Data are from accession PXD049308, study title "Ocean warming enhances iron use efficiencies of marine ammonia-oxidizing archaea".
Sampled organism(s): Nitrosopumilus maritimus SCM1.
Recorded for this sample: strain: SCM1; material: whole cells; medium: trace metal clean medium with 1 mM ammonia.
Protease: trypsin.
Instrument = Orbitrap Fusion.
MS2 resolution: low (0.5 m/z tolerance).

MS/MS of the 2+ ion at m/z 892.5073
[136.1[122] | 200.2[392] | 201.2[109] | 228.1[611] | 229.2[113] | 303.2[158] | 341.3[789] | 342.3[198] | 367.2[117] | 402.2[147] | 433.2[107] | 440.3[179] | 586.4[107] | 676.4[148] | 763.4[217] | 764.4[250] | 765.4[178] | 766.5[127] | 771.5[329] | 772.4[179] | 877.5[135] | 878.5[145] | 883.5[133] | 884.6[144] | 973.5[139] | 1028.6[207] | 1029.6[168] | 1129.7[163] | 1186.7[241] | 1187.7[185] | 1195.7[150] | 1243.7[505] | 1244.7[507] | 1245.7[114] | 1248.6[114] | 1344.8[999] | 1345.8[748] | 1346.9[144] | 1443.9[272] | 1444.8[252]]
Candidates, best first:
#1 NILVTGGTGSIGQALVQR [confident, 99%]
Chemical formula: C76H134N24O25
Precursor error: +2.7 ppm
Share of listed intensity explained: 67%
Cleavages seen: 12 of 17
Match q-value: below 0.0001
Protein: Polysaccharide biosynthesis protein CapD (Nmar_0117, A9A156)
Species: Nitrosopumilus maritimus
Residues the ladder does not order: N1-I2, G9-S10, G12-Q13, A14-L15, Q17-R18
Fragment assignments: a2 200.2; b2 228.1; y2 303.2; b3 341.3; y3 402.2; b4 440.3; y5 586.4; y7 771.5; y7 isotope 772.4; y8 884.6; y10 1028.6; y10 isotope 1029.6; y11 1129.7; y12 1186.7; y12 isotope 1187.7; y13 1243.7; y14 1344.8; y14 isotope 1345.8; y15 1443.9; y15 isotope 1444.8